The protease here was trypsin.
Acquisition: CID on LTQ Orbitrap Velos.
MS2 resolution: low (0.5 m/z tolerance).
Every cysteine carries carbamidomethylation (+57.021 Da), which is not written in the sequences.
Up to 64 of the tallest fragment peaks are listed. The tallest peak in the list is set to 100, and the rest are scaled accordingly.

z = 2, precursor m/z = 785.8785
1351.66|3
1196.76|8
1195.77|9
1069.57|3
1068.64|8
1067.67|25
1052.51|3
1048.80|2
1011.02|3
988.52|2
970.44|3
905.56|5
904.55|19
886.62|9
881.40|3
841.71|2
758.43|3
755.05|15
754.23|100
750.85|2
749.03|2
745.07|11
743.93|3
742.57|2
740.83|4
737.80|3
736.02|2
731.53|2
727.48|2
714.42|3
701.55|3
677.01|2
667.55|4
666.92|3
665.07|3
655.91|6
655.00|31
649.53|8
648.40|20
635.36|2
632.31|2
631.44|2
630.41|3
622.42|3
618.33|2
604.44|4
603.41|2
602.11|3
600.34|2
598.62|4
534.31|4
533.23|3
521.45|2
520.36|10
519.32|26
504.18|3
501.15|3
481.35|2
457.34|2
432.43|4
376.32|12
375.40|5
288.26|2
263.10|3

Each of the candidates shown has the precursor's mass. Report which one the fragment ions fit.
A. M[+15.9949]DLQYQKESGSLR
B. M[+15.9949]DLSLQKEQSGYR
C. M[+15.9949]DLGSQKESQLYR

M[+15.9949]DLQYQKESGSLR, candidate A. The matched b and y ions number 16 for A, 6 for B and 8 for C.

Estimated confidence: firm, 99%
Peak labels:
b_2	263.10
y_2	288.26
y_3	375.40
b_3	376.32
y_4	432.43
y_5	519.32
y_5 isotope	520.36
y_6-H2O	630.41
y_6	648.40
y_11++	655.00
b_5	667.55
y_8-H2O	886.62
y_8	904.55
b_8	1052.51
y_9	1067.67
y_9 isotope	1068.64
y_10	1195.77